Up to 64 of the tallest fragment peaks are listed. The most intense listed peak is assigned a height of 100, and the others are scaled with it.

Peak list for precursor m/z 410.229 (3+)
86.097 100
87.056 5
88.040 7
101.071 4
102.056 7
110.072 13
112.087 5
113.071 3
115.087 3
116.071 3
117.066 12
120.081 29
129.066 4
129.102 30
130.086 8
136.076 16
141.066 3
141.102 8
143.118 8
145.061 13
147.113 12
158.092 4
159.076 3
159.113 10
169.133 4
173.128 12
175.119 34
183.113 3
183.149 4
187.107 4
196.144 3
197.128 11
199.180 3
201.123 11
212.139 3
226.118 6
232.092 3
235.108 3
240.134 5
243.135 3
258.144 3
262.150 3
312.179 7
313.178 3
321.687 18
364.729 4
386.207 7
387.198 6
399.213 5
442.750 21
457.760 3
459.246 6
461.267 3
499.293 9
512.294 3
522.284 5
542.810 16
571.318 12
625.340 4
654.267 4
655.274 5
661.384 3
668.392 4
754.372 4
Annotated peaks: y1 +R at 175.119; y3 +PD at 387.198; y5 2+ +VR at 321.687; y6 2+ +E at 386.207; y7 2+ +L at 442.750; y8 2+ +L at 499.293; y9 2+ +S at 542.810; y10 2+ +G at 571.318; b2 +SG at 145.061; b3 +S at 232.092; y1-NH3 at 158.092; y5-NH3 at 625.340; a2 at 117.066; SL-CO internal at 173.128; SL-H2O internal at 183.113; SL internal at 201.123; GSL-H2O internal at 240.134; LE internal at 243.135; GSL internal at 258.144; imm L/I at 86.097; imm D at 88.040; imm E at 102.056; imm R-NH3 at 112.087
Hits:
- SGSLLEVRPDR (confidence 99%)
Calculated monoisotopic mass: 1227.6571 Da | Matched intensity: 54% | Bond coverage: 8 of 10 | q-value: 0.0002 | Protein: fructose-bisphosphatase (FBPC4, B7FUS3) | Location: 412-422 | Precursor neutral mass: 1227.665 Da

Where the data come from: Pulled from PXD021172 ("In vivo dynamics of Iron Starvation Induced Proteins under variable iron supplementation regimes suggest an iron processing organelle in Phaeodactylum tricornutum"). Sample origin: Phaeodactylum tricornutum. Experimental condition: material: cells. Proteolysis was carried out with trypsin. Instrument for these spectra: Q Exactive Plus.